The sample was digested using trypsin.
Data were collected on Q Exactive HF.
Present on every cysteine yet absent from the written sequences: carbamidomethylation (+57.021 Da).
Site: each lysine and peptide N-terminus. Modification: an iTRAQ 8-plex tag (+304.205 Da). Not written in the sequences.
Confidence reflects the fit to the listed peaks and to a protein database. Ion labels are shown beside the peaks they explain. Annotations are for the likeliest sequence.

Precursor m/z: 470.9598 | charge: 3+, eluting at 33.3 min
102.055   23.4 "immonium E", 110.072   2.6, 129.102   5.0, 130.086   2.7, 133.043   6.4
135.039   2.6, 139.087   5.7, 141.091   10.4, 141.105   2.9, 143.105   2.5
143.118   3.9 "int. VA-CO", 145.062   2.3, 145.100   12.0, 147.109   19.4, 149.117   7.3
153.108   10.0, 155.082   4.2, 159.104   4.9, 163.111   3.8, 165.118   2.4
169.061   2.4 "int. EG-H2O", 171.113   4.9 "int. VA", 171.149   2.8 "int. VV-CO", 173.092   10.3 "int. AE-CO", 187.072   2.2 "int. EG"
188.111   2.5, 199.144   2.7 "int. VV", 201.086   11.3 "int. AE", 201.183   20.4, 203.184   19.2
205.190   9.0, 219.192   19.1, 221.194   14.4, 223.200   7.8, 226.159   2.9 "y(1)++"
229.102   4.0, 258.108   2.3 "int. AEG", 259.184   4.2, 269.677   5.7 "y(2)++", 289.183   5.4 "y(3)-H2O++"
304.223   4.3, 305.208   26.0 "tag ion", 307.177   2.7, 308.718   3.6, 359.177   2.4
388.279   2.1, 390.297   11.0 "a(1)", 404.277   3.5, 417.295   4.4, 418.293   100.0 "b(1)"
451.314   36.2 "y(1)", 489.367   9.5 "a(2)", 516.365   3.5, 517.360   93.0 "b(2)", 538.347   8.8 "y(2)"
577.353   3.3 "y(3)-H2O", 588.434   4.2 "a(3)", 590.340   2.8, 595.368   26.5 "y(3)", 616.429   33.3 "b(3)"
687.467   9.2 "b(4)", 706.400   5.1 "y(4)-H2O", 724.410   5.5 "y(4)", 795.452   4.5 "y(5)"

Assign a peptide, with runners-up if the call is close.
IVVAEGSK
Estimated probability: 99%

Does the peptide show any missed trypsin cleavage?
None present.

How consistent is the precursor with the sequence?
Error -9.0 ppm vs. calculated m/z 470.9641.

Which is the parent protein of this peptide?
Dihydrolipoamide acetyltransferase component of pyruvate dehydrogenase complex (PDHX, A0A452EFT1), residues 113 to 120.